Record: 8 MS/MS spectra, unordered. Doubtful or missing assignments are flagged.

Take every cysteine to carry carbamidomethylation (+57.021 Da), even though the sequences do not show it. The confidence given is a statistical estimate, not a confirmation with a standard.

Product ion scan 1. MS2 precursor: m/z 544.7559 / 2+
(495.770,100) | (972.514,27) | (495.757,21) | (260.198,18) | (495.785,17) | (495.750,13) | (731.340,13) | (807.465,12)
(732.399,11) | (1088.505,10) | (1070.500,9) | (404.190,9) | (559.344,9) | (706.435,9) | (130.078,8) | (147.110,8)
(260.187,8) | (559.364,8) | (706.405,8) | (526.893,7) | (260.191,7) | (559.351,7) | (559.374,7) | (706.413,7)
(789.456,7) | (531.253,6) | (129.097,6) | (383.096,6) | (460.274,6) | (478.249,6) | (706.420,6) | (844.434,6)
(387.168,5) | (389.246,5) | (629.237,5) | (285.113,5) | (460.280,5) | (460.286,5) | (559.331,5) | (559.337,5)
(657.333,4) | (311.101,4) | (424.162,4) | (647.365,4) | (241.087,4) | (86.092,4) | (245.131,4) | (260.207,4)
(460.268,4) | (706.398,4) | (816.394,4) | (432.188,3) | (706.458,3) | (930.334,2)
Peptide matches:
  S(ph)NTFVAELK, very likely, 95%
Annotated peaks: 147.110 (y1), 260.198 (y2), 389.246 (y3), 460.274 (y4), 559.344 (y5), 706.413 (y6), 807.465 (y7), 383.096 (b3), 629.237 (b5), 789.456 (y7-H2O), 432.188 (b4-H3PO4), 531.253 (b5-H3PO4), 731.340 (b7-H3PO4), 844.434 (b8-H3PO4), 495.770 (p-H3PO4^2+), 1088.505 (p)

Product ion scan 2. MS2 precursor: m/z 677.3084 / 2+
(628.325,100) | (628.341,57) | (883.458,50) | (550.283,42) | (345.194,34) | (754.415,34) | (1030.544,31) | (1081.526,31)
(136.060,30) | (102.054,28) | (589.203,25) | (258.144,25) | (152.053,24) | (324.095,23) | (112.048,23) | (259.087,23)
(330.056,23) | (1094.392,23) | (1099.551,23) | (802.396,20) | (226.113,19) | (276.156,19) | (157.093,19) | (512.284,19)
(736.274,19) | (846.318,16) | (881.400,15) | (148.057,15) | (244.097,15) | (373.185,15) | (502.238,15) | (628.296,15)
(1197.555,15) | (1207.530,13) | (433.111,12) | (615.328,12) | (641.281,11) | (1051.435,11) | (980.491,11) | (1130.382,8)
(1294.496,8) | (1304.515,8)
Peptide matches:
  GVS(ph)FEIEHVEK, near certain, 99%
Annotated peaks: 276.156 (y2), 512.284 (y4), 754.415 (y6), 883.458 (y7), 324.095 (b3), 258.144 (y2-H2O), 1099.551 (y9-H3PO4), 550.283 (y9-H3PO4^2+), 373.185 (b4-H3PO4), 502.238 (b5-H3PO4), 881.400 (b8-H3PO4), 980.491 (b9-H3PO4), 628.325 (p-H3PO4^2+), 102.054 (imm(E))

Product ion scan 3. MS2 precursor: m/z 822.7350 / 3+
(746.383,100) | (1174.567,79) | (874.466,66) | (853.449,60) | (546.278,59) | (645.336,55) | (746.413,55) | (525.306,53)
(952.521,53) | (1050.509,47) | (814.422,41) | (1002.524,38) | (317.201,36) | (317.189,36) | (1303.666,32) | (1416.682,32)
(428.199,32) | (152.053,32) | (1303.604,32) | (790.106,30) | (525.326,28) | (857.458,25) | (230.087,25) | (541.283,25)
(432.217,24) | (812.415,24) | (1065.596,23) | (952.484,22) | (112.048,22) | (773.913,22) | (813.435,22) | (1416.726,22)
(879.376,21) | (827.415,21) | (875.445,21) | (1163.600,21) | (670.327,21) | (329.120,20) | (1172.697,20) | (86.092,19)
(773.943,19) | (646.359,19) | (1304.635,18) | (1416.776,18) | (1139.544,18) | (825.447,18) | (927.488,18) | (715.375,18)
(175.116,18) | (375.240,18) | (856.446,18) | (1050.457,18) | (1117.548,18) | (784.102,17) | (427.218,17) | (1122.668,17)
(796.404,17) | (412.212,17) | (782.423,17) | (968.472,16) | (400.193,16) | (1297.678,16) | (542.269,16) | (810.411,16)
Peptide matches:
  LKDS(ph)VPCAVIEGDQQTVNDAAR, very likely, 90%
Annotated peaks: 175.116 (y1), 317.189 (y3), 432.217 (y4), 645.336 (y6), 746.383 (y7), 1117.548 (y10), 1174.567 (y11), 1303.604 (y12), 1416.682 (y13), 1050.457 (b9), 856.446 (y8-H2O), 525.306 (b5-H3PO4), 427.218 (b8-H3PO4^2+), 952.484 (b9-H3PO4), 1065.596 (b10-H3PO4), 428.199 (int. VPCA), 541.283 (int. PCAVI), 670.327 (int. PCAVIE)

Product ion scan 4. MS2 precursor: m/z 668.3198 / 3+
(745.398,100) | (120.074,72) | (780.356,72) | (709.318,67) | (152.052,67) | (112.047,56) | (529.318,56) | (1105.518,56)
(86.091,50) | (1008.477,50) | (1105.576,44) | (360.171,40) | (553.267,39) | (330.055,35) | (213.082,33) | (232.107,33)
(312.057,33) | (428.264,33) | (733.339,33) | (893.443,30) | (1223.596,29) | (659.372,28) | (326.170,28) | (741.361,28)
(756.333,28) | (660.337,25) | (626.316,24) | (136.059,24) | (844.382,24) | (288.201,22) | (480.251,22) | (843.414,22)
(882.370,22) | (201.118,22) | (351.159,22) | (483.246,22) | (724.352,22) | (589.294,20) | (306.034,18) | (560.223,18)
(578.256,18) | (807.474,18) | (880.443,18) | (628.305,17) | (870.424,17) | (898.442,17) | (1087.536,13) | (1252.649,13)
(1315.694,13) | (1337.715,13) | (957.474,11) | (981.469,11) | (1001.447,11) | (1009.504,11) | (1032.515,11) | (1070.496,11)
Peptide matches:
  CVLSYGAFPDIANDFGEK, very likely, 90%
Annotated peaks: 480.251 (y4), 709.318 (y6), 780.356 (y7), 893.443 (y8), 1008.477 (y9), 1105.518 (y10), 553.267 (y10^2+), 1223.596 (b11), 578.256 (y5-NH3), 733.339 (b7-H2O), 232.107 (a2)

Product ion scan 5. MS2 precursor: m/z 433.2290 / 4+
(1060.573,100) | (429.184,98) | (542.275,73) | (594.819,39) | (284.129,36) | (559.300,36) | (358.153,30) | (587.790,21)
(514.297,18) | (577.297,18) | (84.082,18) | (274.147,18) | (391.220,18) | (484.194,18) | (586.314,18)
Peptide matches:
  HYGALQGLNKAETAEK, very likely, 90%
Annotated peaks: 1060.573 (y10), 594.819 (y11^2+), 358.153 (b3), 542.275 (b5), 84.082 (imm(K-NH3))

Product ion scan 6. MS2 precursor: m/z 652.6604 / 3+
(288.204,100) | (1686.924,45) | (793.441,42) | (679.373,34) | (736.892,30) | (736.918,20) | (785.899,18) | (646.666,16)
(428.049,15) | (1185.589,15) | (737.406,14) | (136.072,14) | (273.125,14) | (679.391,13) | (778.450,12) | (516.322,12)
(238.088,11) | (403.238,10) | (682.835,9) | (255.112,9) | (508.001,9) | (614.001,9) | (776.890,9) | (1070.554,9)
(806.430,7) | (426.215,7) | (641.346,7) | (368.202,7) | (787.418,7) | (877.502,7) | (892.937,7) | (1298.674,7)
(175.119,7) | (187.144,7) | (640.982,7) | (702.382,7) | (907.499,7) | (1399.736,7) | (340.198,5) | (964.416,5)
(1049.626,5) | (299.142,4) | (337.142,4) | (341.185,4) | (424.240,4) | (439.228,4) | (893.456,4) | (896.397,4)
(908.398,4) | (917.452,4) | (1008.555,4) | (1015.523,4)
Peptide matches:
  GNTIS(ph)TPRGDVVYLDLR, very likely, 85%
  GNTIST(ph)PRGDVVYLDLR, long shot, 15%
The fragments leave the site open.
Annotated peaks, taking the likeliest candidate: 175.119 (y1), 288.204 (y2), 403.238 (y3), 516.322 (y4), 679.373 (y5), 340.198 (y5^2+), 778.450 (y6), 877.502 (y7), 702.382 (y12^2+), 785.899 (y13^2+), 892.937 (y15^2+), 273.125 (b3), 964.416 (b9), 736.892 (y13-H3PO4^2+), 776.890 (y13-H2O^2+), 793.441 (y14-H3PO4^2+), 1686.924 (y15-H3PO4), 255.112 (b3-H2O), 646.666 (p-H2O^3+)

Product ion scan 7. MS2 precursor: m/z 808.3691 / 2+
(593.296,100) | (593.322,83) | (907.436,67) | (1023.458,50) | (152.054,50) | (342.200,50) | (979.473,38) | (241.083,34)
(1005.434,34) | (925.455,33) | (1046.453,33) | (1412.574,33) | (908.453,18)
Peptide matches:
  VLEQS(ph)AESVPEYGK, very likely, 90%
Annotated peaks: 593.296 (y5), 908.453 (y8), 979.473 (y9), 342.200 (b3), 1023.458 (b9), 1412.574 (b12), 925.455 (b9-H3PO4), 1005.434 (b9-H2O)

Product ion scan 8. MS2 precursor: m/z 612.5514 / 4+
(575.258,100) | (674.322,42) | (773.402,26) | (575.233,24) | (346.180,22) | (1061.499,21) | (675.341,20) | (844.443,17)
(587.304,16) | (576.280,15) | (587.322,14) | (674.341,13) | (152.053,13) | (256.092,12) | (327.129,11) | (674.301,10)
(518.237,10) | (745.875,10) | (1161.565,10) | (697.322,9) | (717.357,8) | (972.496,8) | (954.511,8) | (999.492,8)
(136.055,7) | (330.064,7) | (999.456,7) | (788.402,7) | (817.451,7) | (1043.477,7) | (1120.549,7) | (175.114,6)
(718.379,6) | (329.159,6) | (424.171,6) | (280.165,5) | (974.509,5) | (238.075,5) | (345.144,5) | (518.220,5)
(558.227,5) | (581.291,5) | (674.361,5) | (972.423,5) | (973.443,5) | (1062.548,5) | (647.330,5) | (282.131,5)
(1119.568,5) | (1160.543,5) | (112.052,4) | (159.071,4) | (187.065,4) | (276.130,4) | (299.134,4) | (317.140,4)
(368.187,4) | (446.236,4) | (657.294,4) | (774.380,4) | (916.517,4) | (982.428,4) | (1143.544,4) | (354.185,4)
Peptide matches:
  SQTVHFQGNPVT(ph)VANSIPQAGSK, long shot, 35%
  SQTVHFQGNPVTVANS(ph)IPQAGSK, long shot, 20%
The fragments leave the site open.
Annotated peaks, taking the likeliest candidate: 587.304 (y6), 972.496 (y10), 317.140 (b3), 999.456 (b9), 1043.477 (b19^2+), 299.134 (b3-H2O), 982.428 (b9-NH3)

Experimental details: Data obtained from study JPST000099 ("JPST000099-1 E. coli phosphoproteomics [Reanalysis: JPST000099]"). The sample is from Escherichia coli. The proteins underwent trypsin digestion. Data acquired on TripleTOF 5600.